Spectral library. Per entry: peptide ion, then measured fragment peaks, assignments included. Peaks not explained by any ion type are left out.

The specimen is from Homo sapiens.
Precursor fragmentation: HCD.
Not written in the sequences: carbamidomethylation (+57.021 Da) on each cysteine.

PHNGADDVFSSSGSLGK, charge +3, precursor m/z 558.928
120.081 = 100 (immonium F)
722.367 = 98 (y8)
707.273 = 85 (b7)
806.341 = 71 (b8)
635.335 = 52 (y7)
869.435 = 46 (y9)
354.140 = 39 (b7++)
548.304 = 31 (y6)
461.271 = 18 (y5)
204.134 = 16 (y2)
689.263 = 13 (b7-H2O)
235.118 = 13 (b2)
592.248 = 11 (b6)
789.319 = 10 (b8-NH3)
778.347 = 10 (a8)
317.218 = 9 (y3)
788.330 = 9 (b8-H2O)
477.218 = 8 (b5)
704.356 = 8 (y8-H2O)
953.405 = 8 (b9)
690.253 = 8 (b7-NH3)
851.425 = 8 (y9-H2O)
403.675 = 6 (b8++)
404.252 = 6 (y4)
349.161 = 5 (b3)
617.325 = 5 (y7-H2O)
129.102 = 5 (y1-H2O)
296.627 = 4 (b6++)
309.165 = 4 (y7-H2O++)
175.071 = 4 (internal-SS)
435.222 = 4 (y9++)
147.113 = 4 (y1)
187.108 = 3 (y2-NH3)
147.076 = 3 (internal-SS-CO)
574.235 = 3 (b6-H2O)
345.135 = 3 (b7-H2O++)
426.217 = 3 (y9-H2O++)
186.124 = 3 (y2-H2O)
110.071 = 2 (immonium H)
Confidence: secure, 98%

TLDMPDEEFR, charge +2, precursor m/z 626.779
187.144 = 100 (a2)
792.352 = 64 (y6)
330.165 = 53 (b3)
1038.418 = 53 (y8)
215.139 = 30 (b2)
923.392 = 23 (y7)
120.081 = 13 (immonium F)
580.270 = 13 (y4)
322.187 = 9 (y2)
175.119 = 8 (y1)
396.680 = 8 (y6++)
197.128 = 5 (b2-H2O)
695.304 = 5 (y5)
104.053 = 5 (immonium M)
201.123 = 4 (internal-LD-CO)
102.055 = 4 (immonium E)
229.119 = 4 (internal-LD)
451.228 = 3 (y3)
312.154 = 2 (b3-H2O)
775.332 = 2 (y6-NH3)
Confidence: secure, 99%